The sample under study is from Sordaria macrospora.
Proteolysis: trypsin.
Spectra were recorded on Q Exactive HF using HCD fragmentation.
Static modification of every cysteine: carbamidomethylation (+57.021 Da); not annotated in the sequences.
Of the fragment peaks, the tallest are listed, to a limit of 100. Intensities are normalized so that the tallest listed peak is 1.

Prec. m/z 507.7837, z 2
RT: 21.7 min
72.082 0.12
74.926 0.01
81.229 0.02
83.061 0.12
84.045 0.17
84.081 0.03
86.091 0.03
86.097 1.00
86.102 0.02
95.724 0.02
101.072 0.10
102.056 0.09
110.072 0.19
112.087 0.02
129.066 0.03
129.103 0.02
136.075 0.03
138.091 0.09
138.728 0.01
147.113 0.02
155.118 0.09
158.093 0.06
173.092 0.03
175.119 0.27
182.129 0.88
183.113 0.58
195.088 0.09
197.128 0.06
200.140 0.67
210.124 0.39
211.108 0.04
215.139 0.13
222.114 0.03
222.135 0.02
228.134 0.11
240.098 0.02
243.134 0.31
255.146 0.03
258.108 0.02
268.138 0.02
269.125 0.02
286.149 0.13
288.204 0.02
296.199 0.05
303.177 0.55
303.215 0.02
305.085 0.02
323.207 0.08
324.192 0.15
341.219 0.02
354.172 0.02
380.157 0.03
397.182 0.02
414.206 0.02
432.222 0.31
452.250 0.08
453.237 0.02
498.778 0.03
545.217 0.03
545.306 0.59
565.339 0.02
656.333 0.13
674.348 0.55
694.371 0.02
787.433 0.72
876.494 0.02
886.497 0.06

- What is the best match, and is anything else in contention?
  QVLEIEQR
Reliability: high, 99%

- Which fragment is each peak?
  * 72.082 = immonium V
* 84.045 = immonium E-H2O
* 86.097 = immonium L/I
* 101.072 = a1
* 102.056 = immonium E
* 112.087 = immonium R-NH3
* 158.093 = y1-NH3
* 175.119 = y1
* 200.140 = a2
* 210.124 = b2-H2O
* 211.108 = b2-NH3
* 215.139 = LE-CO internal
* 228.134 = b2
* 240.098 = EQ-H2O internal
* 243.134 = LE internal
* 258.108 = EQ internal
* 286.149 = y2-NH3
* 303.177 = y2
* 323.207 = b3-H2O
* 324.192 = b3-NH3
* 341.219 = b3
* 414.206 = y3-H2O
* 432.222 = y3
* 452.250 = b4-H2O
* 453.237 = b4-NH3
* 498.778 = parent-H2O++
* 545.306 = y4
* 565.339 = b5-H2O
* 656.333 = y5-H2O
* 674.348 = y5
* 787.433 = y6
* 886.497 = y7